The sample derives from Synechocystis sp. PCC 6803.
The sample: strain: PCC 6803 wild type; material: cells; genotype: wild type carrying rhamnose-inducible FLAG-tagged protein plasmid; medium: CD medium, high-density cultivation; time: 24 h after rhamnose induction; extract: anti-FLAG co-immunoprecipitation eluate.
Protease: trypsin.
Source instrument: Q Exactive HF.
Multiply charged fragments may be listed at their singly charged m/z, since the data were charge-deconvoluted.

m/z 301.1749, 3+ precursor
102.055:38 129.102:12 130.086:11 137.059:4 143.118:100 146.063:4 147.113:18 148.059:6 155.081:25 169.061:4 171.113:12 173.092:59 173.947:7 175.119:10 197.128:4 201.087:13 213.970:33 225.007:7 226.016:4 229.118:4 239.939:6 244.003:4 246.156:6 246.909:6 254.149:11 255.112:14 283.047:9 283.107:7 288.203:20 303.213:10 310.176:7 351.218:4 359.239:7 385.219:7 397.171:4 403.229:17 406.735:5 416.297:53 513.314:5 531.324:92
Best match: AEGIDLRK (99%)
Modifications: none | Formula: C38H68N12O13 | Precursor error: -0.0 ppm | Bonds covered: 5 of 7 | From protein: Chaperone protein DnaK2 (dnaK2, P22358) | Position in protein: 242-249
What each peak is:
GI-CO internal: 143.118
y4: 531.324
a2: 173.092
y3: 416.297
E immonium: 102.055
y1: 147.113
b2: 201.087
y1-H2O: 129.102
GI internal: 171.113
y1-NH3: 130.086
y2: 303.213
DLR internal: 385.219
y4-H2O: 513.314
y7-H2O++: 406.735
y6++: 351.218
ID internal: 229.118